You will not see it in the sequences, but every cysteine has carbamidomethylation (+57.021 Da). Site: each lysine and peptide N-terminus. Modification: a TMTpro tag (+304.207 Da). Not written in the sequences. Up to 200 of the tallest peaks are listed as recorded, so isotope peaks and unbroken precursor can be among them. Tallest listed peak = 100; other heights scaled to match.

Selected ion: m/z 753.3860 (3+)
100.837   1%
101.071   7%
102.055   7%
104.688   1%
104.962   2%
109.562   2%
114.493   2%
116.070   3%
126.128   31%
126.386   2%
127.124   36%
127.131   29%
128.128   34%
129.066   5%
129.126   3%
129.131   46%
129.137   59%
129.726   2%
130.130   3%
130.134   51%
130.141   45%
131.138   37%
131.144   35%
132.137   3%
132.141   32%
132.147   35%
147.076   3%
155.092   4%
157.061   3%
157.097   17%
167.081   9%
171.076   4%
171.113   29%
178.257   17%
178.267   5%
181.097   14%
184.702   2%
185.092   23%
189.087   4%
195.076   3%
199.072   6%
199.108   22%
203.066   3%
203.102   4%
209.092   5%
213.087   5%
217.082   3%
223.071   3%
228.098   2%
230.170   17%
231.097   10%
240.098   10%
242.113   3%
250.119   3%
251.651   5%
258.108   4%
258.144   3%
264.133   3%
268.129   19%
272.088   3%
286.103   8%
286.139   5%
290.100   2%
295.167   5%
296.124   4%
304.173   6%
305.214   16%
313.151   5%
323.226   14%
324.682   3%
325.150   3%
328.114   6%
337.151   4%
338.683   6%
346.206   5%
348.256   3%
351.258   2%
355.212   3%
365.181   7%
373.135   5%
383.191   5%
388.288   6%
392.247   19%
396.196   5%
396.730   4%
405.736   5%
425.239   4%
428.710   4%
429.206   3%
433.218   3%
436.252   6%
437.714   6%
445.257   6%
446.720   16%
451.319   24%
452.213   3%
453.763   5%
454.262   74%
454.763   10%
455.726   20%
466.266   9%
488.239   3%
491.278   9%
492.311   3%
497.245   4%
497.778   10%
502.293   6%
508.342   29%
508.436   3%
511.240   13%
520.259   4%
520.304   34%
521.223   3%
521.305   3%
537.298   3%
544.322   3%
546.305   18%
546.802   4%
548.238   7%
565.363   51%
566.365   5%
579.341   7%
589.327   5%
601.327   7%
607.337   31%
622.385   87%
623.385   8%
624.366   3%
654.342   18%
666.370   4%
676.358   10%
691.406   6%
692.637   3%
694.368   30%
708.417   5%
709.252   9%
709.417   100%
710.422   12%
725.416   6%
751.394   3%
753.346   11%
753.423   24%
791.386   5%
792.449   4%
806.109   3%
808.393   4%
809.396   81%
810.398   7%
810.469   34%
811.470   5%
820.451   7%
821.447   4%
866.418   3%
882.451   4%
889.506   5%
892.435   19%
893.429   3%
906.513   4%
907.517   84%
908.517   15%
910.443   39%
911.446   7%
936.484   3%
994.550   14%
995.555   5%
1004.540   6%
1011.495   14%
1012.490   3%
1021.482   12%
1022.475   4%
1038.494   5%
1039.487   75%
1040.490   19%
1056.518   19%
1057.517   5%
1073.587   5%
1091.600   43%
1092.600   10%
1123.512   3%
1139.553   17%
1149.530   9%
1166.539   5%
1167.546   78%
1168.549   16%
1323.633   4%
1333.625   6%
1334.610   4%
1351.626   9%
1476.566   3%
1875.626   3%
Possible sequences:
* SQSSDTEQPSPTSGGGK, probability 0.99
Chemical formula: C80[13C]14H154N22[15N]4O37
From protein: Eukaryotic translation initiation factor 4B (Eif4b, Q8BGD9)
Residues: 495-511
Protein's organism: Mus musculus
Order not shown by the fragments: none
Fragment annotation:
101.071 imm(Q)
102.055 imm(E)
126.128 tag reporter
127.124 tag reporter
127.131 tag reporter
128.128 tag reporter
129.126 tag reporter
129.131 tag reporter
129.137 tag reporter
130.130 tag reporter
130.134 tag reporter
130.141 tag reporter
131.138 tag reporter
131.144 tag reporter
132.137 tag reporter
132.141 tag reporter
132.147 tag reporter
157.097 int. PS-CO
167.081 int. PS-H2O
171.076 int. TS-H2O
171.113 int. PT-CO
181.097 int. PT-H2O
185.092 int. PS
189.087 int. TS
199.072 int. DT-H2O
199.108 int. PT
203.066 int. SD
203.102 int. TE-CO
213.087 int. TE-H2O
217.082 int. DT
231.097 int. TE
240.098 int. EQ-H2O
258.108 int. EQ
268.129 int. SPT-H2O
272.088 int. SSD-H2O
286.139 int. SPT
290.100 int. SSD
305.214 whole tag
313.151 int. QPS
346.206 y5-H2O(2+)
355.212 y5(2+)
383.191 int. PSPT
392.247 b1
396.730 y6-H2O(2+)
405.736 y6(2+)
445.257 y7-H2O(2+)
451.319 y1
454.262 y7(2+)
454.763 y7(2+) 13C
492.311 a2
497.778 y8(2+)
502.293 b2-H2O
508.342 y2
520.304 b2
521.305 b2 13C
537.298 y9-H2O(2+)
546.305 y9(2+)
546.802 y9(2+) 13C
565.363 y3
566.365 y3 13C
579.341 a3
589.327 b3-H2O
601.327 y10-H2O(2+)
607.337 b3
622.385 y4
623.385 y4 13C
666.370 a4
676.358 b4-H2O
691.406 y5-H2O
694.368 b4
709.417 y5
710.422 y5 13C
791.386 b5-H2O
792.449 y6-H2O
809.396 b5
810.398 b5 13C
810.469 y6
811.470 y6 13C
882.451 a6
889.506 y7-H2O
892.435 b6-H2O
907.517 y7
908.517 y7 13C
910.443 b6
911.446 b6 13C
994.550 y8
995.555 y8 13C
1011.495 a7
1012.490 a7 13C
1021.482 b7-H2O
1039.487 b7
1040.490 b7 13C
1073.587 y9-H2O
1091.600 y9
1092.600 y9 13C
1139.553 a8
1149.530 b8-H2O
1167.546 b8
1168.549 b8 13C
1323.633 a10
1333.625 b10-H2O
1334.610 b10-NH3
1351.626 b10

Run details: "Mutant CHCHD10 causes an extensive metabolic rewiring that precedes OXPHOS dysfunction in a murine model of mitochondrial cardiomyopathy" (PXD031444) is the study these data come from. Taxon: Mus musculus. Conditions of this sample: material: heart. For digestion, trypsin was used. Instrument = Orbitrap Fusion Lumos; fragmentation = HCD.